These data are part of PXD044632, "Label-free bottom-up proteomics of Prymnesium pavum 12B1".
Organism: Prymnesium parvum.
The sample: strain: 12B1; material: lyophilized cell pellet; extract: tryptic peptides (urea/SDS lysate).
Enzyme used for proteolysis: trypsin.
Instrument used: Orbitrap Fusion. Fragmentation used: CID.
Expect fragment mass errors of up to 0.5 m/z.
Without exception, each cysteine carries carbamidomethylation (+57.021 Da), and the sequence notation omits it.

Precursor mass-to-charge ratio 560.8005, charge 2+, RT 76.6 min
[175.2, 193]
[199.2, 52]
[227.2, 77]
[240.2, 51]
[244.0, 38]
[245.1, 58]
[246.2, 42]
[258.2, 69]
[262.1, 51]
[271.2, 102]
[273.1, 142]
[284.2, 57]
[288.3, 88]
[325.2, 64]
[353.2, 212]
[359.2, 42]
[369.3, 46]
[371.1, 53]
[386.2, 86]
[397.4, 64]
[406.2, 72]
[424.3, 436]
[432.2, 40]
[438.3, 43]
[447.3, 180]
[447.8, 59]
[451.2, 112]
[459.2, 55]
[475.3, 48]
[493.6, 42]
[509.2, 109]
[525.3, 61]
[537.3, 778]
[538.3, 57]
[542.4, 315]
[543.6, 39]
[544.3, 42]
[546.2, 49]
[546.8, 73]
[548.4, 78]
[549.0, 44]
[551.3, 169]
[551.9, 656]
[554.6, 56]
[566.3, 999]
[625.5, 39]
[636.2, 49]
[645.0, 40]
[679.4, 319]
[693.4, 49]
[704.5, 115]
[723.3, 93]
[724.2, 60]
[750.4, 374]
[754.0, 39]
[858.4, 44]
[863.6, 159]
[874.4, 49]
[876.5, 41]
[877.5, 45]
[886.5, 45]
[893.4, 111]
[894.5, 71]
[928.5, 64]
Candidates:
#1 EQIAIDYIR, very high, 99%
Modified residues: none
Chemical formula: C50H81N13O16
Monoisotopic mass: 1119.5924 Da
Mass error: -5.3 ppm
Explained intensity: 58%
Observed mass: 1119.586 Da
Residues the ladder does not order: E1-Q2
Peak assignments:
y1 175.2
b2-18 240.2
b2 258.2
y2-17 271.2
y2 288.3
b3-18 353.2
b3 371.1
b4-18 424.3
y3 451.2
b5-18 537.3
prec-18^2 551.9
y4 566.3
y5 679.4
y6 750.4
y7 863.6
b8-18 928.5